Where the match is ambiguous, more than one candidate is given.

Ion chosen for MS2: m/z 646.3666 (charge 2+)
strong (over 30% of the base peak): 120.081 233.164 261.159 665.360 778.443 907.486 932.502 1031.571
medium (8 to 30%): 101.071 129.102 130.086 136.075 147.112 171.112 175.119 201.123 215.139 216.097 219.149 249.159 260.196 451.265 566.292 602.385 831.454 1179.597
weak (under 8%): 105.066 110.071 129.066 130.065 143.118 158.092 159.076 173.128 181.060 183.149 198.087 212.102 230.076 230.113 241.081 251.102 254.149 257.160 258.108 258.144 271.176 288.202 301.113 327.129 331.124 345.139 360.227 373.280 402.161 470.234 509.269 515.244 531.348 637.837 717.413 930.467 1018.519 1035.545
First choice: LFVTNDAGTILK
Confidence in the match: almost certain, 99%
Mods: none
Chemical formula: C59H98N14O18
Calculated mass: 1290.7184 Da
Share of listed intensity explained: 57%
Bond coverage: 9 of 11
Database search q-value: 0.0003
Source protein: T-complex protein 1 subunit theta (bma-cct-8, A0A0J9Y538)
Protein positions: 62-73
Observed mass: 1290.719 Da
Stretches of unproven order: L1-F2, G8-T9
Assignments: 120.081 is immonium F | 233.164 is a2 | 261.159 is b2 | 932.502 is y9 | 1031.571 is y10 | 216.097 is internal TN | 831.454 is y8 | 147.112 is y1 | 129.102 is y1-H2O | 101.071 is internal AG-CO | 260.196 is y2 | 215.139 is internal TI | 130.086 is y1-NH3 | 602.385 is y6 | 201.123 is internal VT | 331.124 is internal TND | 230.076 is internal ND | 717.413 is y7 | 531.348 is y5 | 345.139 is internal DAGT | 212.102 is internal AGT-H2O | 173.128 is internal VT-CO | 198.087 is internal TN-H2O | 360.227 is b3 | 129.066 is internal AG | 402.161 is internal TNDA | 373.280 is y3 | 230.113 is internal AGT | 159.076 is internal GT | 301.113 is internal NDA
Likely also present: LGSQEIVDYIR [z=2] - 171.112 is b2 | 175.119 is y1 | 258.144 is b3 | 288.202 is y2 | 451.265 is y3 | 515.244 is b5 | 566.292 is y4 | 665.360 is y5 | 778.443 is y6 | 907.486 is y7 | 1035.545 is y8 | 1179.597 is y10

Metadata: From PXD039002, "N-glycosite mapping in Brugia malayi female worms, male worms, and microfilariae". The analysed material came from Brugia malayi. Experimental condition: material: microfilariae; time: microfilariae; treatment: PNGase F deglycosylation in 18O water; extract: total tryptic peptides (no enrichment). For digestion, trypsin was used. Spectra from Q Exactive, fragmentation method HCD.